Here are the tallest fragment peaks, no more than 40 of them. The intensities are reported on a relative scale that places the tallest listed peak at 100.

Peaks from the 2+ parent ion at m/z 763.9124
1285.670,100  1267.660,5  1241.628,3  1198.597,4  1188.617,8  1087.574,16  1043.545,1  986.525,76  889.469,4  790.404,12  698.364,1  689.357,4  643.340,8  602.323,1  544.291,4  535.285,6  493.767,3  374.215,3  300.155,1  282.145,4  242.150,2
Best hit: LQPTTPVTSLDAAGR 99%
Modifications: none | Calculated mass: 1525.8100 Da | Backbone bonds with an ion: 9 of 14 | Species: Clavibacter nebraskensis | Neutral mass: 1525.810 Da | Order not shown by the fragments: L1-Q2, L10-D11, A12-R15
Labelled peaks: {"b2": 242.150, "internal PTT-H2O": 282.145, "internal PTT": 300.155, "y4": 374.215, "y10++": 493.767, "y11-H2O++": 535.285, "y11++": 544.291, "y6": 602.323, "y13++": 643.340, "y7": 689.357, "y14-H2O++": 698.364, "y8": 790.404, "y9": 889.469, "y10": 986.525, "y11": 1087.574, "y12": 1188.617, "y13-H2O": 1267.660, "y13": 1285.670}

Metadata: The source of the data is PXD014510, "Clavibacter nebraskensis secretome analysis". Sample from Clavibacter nebraskensis NCPPB 2581. Experimental condition: material: bacterial secretome; strain: DOAB232 (weakly aggressive); medium: tomato xylem sap (non-host). Digestion protease: trypsin. MS/MS acquired on Q Exactive.